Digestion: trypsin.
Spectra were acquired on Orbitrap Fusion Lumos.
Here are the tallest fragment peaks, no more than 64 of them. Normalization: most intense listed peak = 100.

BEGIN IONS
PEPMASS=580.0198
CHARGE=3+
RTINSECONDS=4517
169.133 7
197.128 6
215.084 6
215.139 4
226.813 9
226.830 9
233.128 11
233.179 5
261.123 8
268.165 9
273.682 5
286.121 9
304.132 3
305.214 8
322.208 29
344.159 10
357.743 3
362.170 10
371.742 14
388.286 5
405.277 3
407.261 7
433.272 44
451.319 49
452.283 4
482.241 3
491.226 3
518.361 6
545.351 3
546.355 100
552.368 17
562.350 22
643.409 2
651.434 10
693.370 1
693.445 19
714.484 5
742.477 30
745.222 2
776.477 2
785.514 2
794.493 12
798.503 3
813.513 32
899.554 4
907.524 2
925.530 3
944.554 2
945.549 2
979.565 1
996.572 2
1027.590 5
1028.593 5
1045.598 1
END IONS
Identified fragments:
mz,ion
451.32,y(1) +K(tmtpro)
693.45,y(3) +LE
794.49,y(4) +T
925.53,y(5) +M
996.57,y(6) +A
433.27,b(1) +(tmtpro)-Q
546.36,b(2) +I
643.41,b(3) +P
742.48,b(4) +V
813.51,b(5) +A
944.55,b(6) +M
1045.60,b(7) +T
562.35,y(2)-H2O
776.48,y(4)-H2O
907.52,y(5)-H2O
1027.59,b(7)-H2O
405.28,a(1)
518.36,a(2)
714.48,a(4)
785.51,a(5)
169.13,internal PV-CO
197.13,internal PV
215.14,internal TL
268.17,internal PVA
286.12,internal AMT-H2O
304.13,internal AMT
305.21,cleaved tag
945.55,b(6) iso1
1028.59,b(7)-H2O iso1
Match: (tmtpro)-QIPVAMTLEK(tmtpro)
P(correct): 99%
Elemental formula: C66[13C]14H138N14[15N]4O21S; Monoisotopic mass: 1737.0356 Da; Mass error: +1.1 ppm